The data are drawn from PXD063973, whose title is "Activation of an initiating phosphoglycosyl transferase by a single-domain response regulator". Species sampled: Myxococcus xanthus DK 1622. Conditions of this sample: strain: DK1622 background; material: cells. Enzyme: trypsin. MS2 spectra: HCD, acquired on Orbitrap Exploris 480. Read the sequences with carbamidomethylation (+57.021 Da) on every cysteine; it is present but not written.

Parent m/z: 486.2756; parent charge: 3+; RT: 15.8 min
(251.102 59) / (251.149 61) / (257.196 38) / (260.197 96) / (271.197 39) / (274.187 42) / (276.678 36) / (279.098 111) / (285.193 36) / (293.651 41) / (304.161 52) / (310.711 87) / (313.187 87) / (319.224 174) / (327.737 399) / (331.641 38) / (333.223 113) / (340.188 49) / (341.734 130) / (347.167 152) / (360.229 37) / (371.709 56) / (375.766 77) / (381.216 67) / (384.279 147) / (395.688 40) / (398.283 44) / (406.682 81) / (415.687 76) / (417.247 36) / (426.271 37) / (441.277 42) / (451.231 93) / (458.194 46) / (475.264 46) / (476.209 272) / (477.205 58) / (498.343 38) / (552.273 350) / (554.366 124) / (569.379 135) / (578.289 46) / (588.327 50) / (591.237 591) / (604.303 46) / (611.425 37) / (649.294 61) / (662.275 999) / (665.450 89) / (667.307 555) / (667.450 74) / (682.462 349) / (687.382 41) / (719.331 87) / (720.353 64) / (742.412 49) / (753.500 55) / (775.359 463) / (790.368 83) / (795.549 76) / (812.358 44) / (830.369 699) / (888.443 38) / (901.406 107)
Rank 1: KKLQALLADEDGR
Confidence in the match: 99%
Elemental formula: C62H109N19O21
Precursor error: +0.3 ppm
Explained intensity: 43%
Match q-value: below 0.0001
Labelled peaks:
(251.102 59) "?" / (251.149 61) "?" / (257.196 38) "b2" / (260.197 96) "?" / (271.197 39) "?" / (274.187 42) "?" / (276.678 36) "b5-NH3²⁺" / (279.098 111) "?" / (285.193 36) "b5²⁺" / (293.651 41) "?" / (304.161 52) "?" / (310.711 87) "?" / (313.187 87) "internal-LQA" / (319.224 174) "?" / (327.737 399) "?" / (331.641 38) "y6²⁺" / (333.223 113) "b6-NH3²⁺" / (340.188 49) "?" / (341.734 130) "b6²⁺" / (347.167 152) "y3" / (360.229 37) "?" / (371.709 56) "?" / (375.766 77) "?" / (381.216 67) "?" / (384.279 147) "?" / (395.688 40) "?" / (398.283 44) "?" / (406.682 81) "?" / (415.687 76) "?" / (417.247 36) "?" / (426.271 37) "internal-LQAL" / (441.277 42) "?" / (451.231 93) "?" / (458.194 46) "?" / (475.264 46) "?" / (476.209 272) "y4" / (477.205 58) "?" / (498.343 38) "b4" / (552.273 350) "?" / (554.366 124) "?" / (569.379 135) "b5" / (578.289 46) "?" / (588.327 50) "?" / (591.237 591) "y5" / (604.303 46) "?" / (611.425 37) "?" / (649.294 61) "?" / (662.275 999) "y6" / (665.450 89) "?" / (667.307 555) "?" / (667.450 74) "?" / (682.462 349) "b6" / (687.382 41) "?" / (719.331 87) "?" / (720.353 64) "?" / (742.412 49) "?" / (753.500 55) "?" / (775.359 463) "y7" / (790.368 83) "?" / (795.549 76) "b7" / (812.358 44) "?" / (830.369 699) "?" / (888.443 38) "y8" / (901.406 107) "?"
Likely co-fragmented peptide: AAYDTFER/2 at m/z 486.72, with y2 304.161, y3 451.231, y5 667.307, y6 830.369, y7 901.406